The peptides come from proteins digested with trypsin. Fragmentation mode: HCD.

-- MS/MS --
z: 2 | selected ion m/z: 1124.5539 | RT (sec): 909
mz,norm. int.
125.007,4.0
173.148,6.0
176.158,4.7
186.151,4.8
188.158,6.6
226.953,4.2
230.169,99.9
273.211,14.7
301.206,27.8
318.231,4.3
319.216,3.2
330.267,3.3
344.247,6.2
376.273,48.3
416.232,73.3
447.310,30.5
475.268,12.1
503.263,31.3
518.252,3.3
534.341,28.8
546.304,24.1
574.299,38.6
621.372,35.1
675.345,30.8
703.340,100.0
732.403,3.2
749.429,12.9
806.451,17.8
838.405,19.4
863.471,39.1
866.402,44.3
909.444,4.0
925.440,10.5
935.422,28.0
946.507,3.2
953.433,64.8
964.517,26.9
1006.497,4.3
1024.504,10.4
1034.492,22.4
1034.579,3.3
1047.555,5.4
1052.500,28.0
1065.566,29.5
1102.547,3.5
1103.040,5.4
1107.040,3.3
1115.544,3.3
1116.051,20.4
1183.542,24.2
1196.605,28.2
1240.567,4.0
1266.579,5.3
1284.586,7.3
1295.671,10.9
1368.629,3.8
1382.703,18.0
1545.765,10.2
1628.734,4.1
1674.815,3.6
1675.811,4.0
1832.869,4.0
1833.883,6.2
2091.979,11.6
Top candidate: (+229.16)-ADSAEYSVMTTGGQSSAK(+229.16)
Estimated probability: 99%
Modifications: a TMT 6/10/11-plex tag on the N-terminus and a TMT 6/10/11-plex tag on K18
Calculated monoisotopic mass: 2247.1095 Da
Error: -7.2 ppm
Bond coverage: 17 of 17
Observed mass: 2247.093 Da
Order taken from the database: none
Matched peaks:
230.169,tag ion
273.211,a1
301.206,b1
376.273,y1
416.232,b2
447.310,y2
475.268,a3
503.263,b3
534.341,y3
546.304,a4
574.299,b4
621.372,y4
675.345,a5
703.340,b5
732.403,y5-NH3
749.429,y5
806.451,y6
838.405,a6
863.471,y7
866.402,b6
925.440,a7
935.422,b7-H2O
946.507,y8-H2O
953.433,b7
964.517,y8
1024.504,a8
1034.492,b8-H2O
1047.555,y9-H2O
1052.500,b8
1065.566,y9
1115.544,precursor-H2O(2+)
1183.542,b9
1196.605,y10
1266.579,b10-H2O
1284.586,b10
1295.671,y11
1382.703,y12
1545.765,y13
1674.815,y14
1675.811,y14 isotope
1832.869,y16
1833.883,y16 isotope